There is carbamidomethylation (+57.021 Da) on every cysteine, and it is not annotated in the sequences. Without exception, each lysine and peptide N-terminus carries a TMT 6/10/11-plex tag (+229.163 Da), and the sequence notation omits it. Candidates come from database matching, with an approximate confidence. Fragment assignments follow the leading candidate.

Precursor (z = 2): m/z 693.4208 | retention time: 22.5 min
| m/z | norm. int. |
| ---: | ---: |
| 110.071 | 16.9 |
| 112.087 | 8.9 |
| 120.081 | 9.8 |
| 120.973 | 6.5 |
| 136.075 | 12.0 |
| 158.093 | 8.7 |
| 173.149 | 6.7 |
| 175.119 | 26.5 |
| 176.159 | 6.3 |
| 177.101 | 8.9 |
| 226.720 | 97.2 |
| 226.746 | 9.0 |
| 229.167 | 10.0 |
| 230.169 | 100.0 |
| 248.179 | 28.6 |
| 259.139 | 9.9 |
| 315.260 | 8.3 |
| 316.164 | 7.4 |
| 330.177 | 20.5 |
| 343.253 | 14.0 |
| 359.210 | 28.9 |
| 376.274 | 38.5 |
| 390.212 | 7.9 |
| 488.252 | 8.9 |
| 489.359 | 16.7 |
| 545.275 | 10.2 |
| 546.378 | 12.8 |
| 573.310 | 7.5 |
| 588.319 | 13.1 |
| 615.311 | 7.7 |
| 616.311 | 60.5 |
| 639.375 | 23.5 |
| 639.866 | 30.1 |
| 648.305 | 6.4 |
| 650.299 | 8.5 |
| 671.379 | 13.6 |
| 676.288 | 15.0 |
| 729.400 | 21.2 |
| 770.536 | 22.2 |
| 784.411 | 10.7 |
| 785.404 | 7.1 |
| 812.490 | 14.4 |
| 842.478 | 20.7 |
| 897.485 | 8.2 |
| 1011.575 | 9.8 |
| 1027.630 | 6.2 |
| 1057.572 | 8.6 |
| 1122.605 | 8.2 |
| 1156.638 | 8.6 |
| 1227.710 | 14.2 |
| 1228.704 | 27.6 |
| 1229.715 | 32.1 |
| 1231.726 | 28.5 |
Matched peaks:
230.17,whole tag
359.21,b1
376.27,y1
488.25,b2
489.36,y2
545.28,b3
588.32,a4
616.31,b4
770.54,y5
897.49,b7
1027.63,y8
Match: EEGAPALLK
Reliability: 99%
Formula: C57[13C]8H110N12[15N]2O18
Bonds covered: 6 of 8
Measured neutral mass: 1384.827 Da

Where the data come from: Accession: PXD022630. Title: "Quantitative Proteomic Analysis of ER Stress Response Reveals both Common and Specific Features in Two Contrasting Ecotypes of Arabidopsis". Species sampled: Arabidopsis thaliana. Conditions of this sample: material: whole seedlings. For digestion, trypsin was used. Fragmentation was carried out by HCD, with Q Exactive as the instrument.